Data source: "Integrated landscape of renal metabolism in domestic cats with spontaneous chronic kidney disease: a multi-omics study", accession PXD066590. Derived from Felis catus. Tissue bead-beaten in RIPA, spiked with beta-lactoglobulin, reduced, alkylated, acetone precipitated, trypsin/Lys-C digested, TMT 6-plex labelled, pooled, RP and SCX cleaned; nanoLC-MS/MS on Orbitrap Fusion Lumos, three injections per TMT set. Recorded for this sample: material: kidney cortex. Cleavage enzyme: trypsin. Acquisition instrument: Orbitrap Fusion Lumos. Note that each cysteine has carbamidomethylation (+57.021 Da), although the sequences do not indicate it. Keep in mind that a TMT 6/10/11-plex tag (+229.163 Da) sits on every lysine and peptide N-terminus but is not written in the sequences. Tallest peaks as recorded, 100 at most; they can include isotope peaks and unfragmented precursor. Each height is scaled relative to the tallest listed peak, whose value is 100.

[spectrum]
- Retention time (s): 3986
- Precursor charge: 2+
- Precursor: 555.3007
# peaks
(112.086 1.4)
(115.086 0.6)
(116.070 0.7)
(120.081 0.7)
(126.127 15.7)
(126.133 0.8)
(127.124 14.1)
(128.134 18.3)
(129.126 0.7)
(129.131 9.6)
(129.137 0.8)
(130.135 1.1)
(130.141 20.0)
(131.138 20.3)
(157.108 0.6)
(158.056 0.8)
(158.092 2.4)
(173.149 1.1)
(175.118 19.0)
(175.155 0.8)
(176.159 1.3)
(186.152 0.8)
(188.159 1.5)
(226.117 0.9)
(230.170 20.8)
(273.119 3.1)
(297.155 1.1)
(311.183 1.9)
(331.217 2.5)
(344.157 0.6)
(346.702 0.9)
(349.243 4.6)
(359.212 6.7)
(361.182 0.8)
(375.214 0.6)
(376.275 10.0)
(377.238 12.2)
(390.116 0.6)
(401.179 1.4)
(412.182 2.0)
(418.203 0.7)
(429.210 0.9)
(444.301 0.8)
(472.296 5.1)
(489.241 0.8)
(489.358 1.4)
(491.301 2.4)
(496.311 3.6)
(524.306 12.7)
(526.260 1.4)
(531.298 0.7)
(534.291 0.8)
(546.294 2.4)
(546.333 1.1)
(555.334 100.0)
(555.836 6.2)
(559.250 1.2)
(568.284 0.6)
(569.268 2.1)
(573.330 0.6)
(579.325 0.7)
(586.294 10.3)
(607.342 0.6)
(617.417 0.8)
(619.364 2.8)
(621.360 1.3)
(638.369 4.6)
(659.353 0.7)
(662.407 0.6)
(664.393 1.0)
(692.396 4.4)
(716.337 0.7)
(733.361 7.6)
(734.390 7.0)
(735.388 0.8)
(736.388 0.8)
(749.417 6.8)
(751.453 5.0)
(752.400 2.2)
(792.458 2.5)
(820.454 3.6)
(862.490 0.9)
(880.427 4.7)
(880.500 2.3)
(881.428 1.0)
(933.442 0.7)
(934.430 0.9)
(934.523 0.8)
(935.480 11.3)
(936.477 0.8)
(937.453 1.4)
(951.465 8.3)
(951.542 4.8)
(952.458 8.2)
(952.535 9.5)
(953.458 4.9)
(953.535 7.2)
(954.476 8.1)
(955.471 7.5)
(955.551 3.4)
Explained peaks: 112.086 (imm. R-NH3), 120.081 (imm. F), 126.127 (reporter), 126.133 (reporter), 127.124 (reporter), 128.134 (reporter), 129.126 (reporter), 129.131 (reporter), 129.137 (reporter), 130.135 (reporter), 130.141 (reporter), 131.138 (reporter), 157.108 (y1-H2O), 158.092 (y1-NH3), 175.118 (y1), 226.117 (int PAG), 230.170 (tag ion), 273.119 (y2-NH3), 297.155 (int PAGA), 344.157 (y3-NH3), 349.243 (a1), 361.182 (y3), 377.238 (b1), 401.179 (y4-NH3), 412.182 (int PAGAD), 418.203 (y4), 489.241 (y5), 496.311 (a2), 524.306 (b2), 546.294 (prec-H2O++), 568.284 (y6-H2O), 569.268 (y6-NH3), 586.294 (y6), 621.360 (b3), 692.396 (b4), 716.337 (y7-NH3), 733.361 (y7), 749.417 (b5), 792.458 (a6), 820.454 (b6), 935.480 (b7), 936.477 (b7 iso1)
Matches: {"FFPAGADR": "99%"}
Modifications: only the fixed ones
Formula: C49[13C]4H77N12[15N]O13
Precursor mass error: +0.0 ppm
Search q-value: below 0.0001
Source protein: Protein disulfide-isomerase (P4HB, A0ABI7YP54)
Location: 447-454
Protein's organism: Felis catus
Stretches of unproven order: none